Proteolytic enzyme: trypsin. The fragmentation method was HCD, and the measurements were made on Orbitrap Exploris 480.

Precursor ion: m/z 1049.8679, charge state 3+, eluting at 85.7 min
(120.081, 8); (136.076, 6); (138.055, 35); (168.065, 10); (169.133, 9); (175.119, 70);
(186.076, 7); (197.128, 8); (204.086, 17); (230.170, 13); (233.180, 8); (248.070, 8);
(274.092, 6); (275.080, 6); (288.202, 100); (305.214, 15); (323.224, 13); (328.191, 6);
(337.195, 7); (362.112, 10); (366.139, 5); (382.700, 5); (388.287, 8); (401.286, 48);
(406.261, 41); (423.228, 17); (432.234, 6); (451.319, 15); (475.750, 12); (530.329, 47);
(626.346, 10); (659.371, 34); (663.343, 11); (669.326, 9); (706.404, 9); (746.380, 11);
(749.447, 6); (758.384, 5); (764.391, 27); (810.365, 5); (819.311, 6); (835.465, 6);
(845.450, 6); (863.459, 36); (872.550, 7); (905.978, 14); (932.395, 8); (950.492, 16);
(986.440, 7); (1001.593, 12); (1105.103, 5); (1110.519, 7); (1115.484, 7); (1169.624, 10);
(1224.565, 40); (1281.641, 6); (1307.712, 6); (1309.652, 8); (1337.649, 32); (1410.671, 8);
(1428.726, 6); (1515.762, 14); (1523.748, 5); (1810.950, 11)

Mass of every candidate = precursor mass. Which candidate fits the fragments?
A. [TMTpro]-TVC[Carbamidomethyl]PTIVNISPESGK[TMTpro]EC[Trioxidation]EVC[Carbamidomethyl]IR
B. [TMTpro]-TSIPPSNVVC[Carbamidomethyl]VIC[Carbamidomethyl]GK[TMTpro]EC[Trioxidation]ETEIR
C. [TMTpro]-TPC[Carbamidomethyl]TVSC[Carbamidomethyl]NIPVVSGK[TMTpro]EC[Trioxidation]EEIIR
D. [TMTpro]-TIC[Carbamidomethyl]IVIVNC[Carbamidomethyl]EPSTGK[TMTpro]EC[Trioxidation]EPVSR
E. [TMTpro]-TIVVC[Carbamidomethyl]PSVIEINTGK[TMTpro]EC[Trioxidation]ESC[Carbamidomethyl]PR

C fits best.

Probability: 90%
Fragment ions: y2 = 288.202; y1 = 175.119; y3 = 401.286; y4 = 530.329; b1 = 406.261; b8 = 1224.565; b5 = 863.459; y5 = 659.371; b9 = 1337.649; b4 = 764.391; b6 = 950.492; whole tag = 305.214; y10 = 1515.762; y13²⁺ = 905.978; b3 = 663.343; b4-H2O = 746.380; y13 = 1810.950; int. SC[Carbamidomethyl]N = 362.112; b16²⁺ = 1169.624; int. SGK[TMTpro]E = 706.404; int. PV-CO = 169.133; int. PV = 197.128; int. SC[Carbamidomethyl] = 248.070; a9 = 1309.652; int. PVVSGK[TMTpro] = 872.550; b7 = 1110.519; int. C[Carbamidomethyl]N = 275.080; a5 = 835.465; b5-H2O = 845.450; y9 = 1428.726; y10²⁺ = 758.384; y6 = 810.365; b15²⁺ = 1105.103